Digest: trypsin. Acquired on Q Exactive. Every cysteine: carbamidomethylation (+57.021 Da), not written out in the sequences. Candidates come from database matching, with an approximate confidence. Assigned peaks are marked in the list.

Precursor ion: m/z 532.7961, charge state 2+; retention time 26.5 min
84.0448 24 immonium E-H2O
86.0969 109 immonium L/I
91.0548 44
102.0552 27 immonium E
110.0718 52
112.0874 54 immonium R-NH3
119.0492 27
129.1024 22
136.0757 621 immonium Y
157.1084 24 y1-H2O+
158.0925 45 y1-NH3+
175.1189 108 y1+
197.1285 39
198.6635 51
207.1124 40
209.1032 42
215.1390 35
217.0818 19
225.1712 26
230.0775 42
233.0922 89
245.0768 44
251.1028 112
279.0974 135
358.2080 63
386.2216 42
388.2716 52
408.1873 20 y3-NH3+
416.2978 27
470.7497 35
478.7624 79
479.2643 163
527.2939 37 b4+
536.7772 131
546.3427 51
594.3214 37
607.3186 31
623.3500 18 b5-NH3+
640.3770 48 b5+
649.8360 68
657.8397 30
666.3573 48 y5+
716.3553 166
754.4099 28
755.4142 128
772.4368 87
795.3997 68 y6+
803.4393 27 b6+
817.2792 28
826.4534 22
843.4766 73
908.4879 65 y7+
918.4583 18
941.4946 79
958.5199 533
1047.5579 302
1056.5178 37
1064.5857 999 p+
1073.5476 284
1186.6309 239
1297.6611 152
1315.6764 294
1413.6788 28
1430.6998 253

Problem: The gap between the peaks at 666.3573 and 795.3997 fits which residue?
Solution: The spacing comes out at 129.0424. That corresponds to glutamate (E), residue mass 129.0426.

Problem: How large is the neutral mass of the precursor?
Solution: 1063.578 Da; that is (m/z − 1.00728) times 2.

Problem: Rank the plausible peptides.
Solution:
  RIEQLYSR | 99%

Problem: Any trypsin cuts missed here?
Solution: 1, namely after R1.